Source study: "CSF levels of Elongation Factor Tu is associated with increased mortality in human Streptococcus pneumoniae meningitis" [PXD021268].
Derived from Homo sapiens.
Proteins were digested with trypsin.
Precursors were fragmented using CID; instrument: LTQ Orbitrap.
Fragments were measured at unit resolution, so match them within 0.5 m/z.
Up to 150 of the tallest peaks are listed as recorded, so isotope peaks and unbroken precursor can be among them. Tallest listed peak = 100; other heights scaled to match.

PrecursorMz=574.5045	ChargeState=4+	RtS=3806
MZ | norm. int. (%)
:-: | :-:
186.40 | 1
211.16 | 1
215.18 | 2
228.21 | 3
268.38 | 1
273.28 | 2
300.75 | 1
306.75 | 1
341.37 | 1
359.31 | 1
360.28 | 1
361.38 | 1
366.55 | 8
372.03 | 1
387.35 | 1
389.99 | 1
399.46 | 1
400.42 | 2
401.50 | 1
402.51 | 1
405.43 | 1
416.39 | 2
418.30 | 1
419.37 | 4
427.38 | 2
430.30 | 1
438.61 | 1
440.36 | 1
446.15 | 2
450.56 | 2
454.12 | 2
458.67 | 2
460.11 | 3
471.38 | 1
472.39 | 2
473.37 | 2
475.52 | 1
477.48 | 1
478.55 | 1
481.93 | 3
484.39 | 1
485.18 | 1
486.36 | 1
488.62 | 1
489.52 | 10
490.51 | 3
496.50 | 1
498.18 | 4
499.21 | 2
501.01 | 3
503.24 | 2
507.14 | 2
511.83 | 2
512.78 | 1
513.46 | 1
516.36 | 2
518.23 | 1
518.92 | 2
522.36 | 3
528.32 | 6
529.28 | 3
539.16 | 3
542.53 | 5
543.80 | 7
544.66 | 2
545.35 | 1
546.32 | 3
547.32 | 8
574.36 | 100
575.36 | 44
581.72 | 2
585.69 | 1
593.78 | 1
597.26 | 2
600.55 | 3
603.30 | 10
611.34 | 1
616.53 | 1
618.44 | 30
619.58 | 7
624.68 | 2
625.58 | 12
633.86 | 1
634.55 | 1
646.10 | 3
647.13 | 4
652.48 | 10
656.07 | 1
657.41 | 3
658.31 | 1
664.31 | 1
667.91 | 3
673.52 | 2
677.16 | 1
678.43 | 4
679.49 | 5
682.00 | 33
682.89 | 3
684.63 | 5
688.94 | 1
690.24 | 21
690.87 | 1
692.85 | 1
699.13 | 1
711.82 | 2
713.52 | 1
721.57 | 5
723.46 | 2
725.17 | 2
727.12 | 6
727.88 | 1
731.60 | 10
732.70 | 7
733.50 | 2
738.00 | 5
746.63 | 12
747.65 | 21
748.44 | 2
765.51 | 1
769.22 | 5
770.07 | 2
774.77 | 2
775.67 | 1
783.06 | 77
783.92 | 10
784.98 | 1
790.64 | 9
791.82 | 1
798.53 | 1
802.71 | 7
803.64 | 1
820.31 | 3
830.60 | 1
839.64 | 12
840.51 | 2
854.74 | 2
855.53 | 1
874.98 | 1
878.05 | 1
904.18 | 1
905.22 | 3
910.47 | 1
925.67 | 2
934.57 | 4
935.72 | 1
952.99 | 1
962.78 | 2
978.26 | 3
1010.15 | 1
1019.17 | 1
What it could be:
#1 VQLSNDFDEYIMAIEQTIK plus a calcium ion in place of two protons (+37.947 Da), site not determined (prob. 0.90)
Source protein: Complement C3 (C3, P01024)
Peaks accounted for:
ion	m/z
b2	228.21
y6(2+)	366.55
y4	489.52
y4 M+1	490.51
b5	542.53
b9(2+)	543.80
y5	618.44
y5 M+1	619.58
b10(2+)	625.58
b6	657.41
b6 M+1	658.31
b11(2+)	682.00
y6	731.60
y12(2+)	746.63
b12(2+)	747.65
b13(2+)	783.06
y7	802.71
y7 M+1	803.64
b14(2+)	839.64